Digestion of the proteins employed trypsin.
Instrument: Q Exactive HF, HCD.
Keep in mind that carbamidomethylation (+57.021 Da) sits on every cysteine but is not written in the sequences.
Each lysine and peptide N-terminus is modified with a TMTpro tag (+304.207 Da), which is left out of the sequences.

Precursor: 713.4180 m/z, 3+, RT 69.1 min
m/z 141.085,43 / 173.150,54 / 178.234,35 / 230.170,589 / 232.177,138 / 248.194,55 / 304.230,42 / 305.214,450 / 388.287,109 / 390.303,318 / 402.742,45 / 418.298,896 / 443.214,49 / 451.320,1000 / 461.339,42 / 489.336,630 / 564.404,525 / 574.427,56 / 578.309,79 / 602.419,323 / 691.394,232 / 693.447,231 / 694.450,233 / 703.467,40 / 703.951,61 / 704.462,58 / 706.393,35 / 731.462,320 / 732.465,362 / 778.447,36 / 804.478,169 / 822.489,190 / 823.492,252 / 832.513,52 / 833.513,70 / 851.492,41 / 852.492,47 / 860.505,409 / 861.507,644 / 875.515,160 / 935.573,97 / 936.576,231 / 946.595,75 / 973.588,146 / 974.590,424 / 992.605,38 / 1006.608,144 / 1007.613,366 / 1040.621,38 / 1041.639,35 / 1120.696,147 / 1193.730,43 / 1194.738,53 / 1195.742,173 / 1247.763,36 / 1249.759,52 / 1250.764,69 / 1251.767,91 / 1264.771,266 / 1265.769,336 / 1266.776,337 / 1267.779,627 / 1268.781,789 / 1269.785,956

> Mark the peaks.
451.320 is y1, 564.404 is y2, 305.214 is whole tag, 974.590 is b7, 691.394 is b4, 804.478 is b5, 875.515 is b6, 578.309 is b3, 946.595 is a7

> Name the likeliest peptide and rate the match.
EGSLLAVSGNENVIK 99%
Probably co-isolated: LALEEIK (2+), giving 489.336 is b2, 602.419 is b3, 693.447 is y3, 731.462 is b4, 822.489 is y4, 860.505 is b5, 935.573 is y5, 973.588 is b6, 1006.608 is y6